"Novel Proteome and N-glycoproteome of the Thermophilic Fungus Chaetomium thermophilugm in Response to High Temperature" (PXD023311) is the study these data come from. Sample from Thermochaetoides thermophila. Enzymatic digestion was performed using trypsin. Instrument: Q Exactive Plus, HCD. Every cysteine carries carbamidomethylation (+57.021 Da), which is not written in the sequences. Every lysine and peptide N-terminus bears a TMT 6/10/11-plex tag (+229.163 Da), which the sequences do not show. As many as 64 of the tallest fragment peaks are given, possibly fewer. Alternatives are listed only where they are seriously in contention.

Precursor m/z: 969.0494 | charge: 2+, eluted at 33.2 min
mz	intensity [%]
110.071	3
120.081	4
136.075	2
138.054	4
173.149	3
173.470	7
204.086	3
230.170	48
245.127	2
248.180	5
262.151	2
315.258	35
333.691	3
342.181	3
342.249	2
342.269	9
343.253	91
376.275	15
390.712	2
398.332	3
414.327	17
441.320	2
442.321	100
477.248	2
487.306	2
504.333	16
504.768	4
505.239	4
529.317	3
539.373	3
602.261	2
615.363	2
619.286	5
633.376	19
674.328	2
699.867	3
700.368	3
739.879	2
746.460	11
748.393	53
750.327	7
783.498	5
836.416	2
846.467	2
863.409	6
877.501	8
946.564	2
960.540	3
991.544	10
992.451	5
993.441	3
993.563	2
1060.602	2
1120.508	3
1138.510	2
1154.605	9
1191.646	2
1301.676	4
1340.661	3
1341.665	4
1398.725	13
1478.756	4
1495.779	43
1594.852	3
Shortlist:
1) IVPPFYNMIEQK: confident
Monoisotopic mass: 1936.0898 Da | Error: -2.9 ppm | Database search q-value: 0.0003 | Residues the ladder does not order: none
Annotated peaks: 120.081: Imm-F, 136.075: Imm-Y, 230.170: intact tag, 245.127: int PF, 315.258: a1, 342.181: int PPF, 343.253: b1, 376.275: y1, 414.327: a2, 442.321: b2, 487.306: y2-NH3, 504.333: y2, 539.373: b3, 615.363: y3-H2O, 619.286: int PPFYN, 633.376: y3, 699.867: y9²⁺, 700.368: y9²⁺+i, 739.879: y10-NH3²⁺, 746.460: y4, 748.393: y10²⁺, 750.327: int PPFYNM, 783.498: b5, 877.501: y5, 946.564: b6, 960.540: parent-NH3²⁺, 991.544: y6, 1060.602: b7, 1154.605: y7, 1191.646: b8, 1301.676: y8, 1398.725: y9, 1478.756: y10-NH3, 1495.779: y10, 1594.852: y11